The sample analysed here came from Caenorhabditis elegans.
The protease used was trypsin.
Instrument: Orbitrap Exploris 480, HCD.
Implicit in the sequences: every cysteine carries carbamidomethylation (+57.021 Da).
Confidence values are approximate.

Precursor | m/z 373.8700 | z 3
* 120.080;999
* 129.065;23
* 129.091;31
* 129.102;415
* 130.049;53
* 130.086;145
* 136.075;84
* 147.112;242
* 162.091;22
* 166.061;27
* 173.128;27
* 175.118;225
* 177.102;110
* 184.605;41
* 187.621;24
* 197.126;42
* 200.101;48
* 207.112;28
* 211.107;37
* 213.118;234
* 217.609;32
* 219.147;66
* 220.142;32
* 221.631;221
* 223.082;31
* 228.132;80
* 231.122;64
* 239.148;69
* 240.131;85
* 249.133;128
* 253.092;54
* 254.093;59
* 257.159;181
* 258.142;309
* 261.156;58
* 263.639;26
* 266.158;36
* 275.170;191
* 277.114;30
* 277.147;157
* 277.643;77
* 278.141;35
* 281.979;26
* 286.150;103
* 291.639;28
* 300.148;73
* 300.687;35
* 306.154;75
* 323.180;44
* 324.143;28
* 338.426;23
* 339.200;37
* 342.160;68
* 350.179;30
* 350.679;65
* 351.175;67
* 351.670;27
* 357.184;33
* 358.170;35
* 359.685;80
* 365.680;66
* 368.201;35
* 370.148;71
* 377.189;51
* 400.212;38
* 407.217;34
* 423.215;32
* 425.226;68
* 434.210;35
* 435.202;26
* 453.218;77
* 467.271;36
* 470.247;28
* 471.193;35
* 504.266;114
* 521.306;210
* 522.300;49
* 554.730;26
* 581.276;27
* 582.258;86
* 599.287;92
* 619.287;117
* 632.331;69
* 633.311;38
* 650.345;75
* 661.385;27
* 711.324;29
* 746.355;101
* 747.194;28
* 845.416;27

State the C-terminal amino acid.
K, lysine.

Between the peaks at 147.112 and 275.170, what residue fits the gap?
The separation is 128.058, consistent with glutamine (Q) at residue mass 128.059.

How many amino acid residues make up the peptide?
The peptide is 9 residues long.

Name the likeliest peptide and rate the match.
KHGFEFVQK [0.99]

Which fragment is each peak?
immonium F = 120.080; y1-18 = 129.102; y1-17 = 130.086; y1 = 147.112; b3^2+ = 162.091; y3^2+ = 187.621; VQ internal = 228.132; b2-17 = 249.133; y2-18 = 257.159; y2-17 = 258.142; y4^2+ = 261.156; b2 = 266.158; y2 = 275.170; FE internal = 277.114; b5-17^2+ = 291.639; b5^2+ = 300.148; b3-17 = 306.154; b3 = 323.180; b7^2+ = 423.215; b4-17 = 453.218; b4 = 470.247; HGFE internal = 471.193; y4 = 521.306; b5-18 = 581.276; b5-17 = 582.258; b5 = 599.287; y5-18 = 632.331; y5 = 650.345; b6 = 746.355; b7 = 845.416

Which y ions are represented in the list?
y1, y2, y3, y4 and y5.

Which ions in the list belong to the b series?
b2, b3, b4, b5, b6 and b7.

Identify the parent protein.
UDP-Glucose Glycoprotein glucosylTransferase (uggt-1, Q9GPA0), residues 578 to 586.

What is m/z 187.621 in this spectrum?
Peak at m/z 187.621, assigned y3^2+: the last 3 residues (VQK), charge 2+.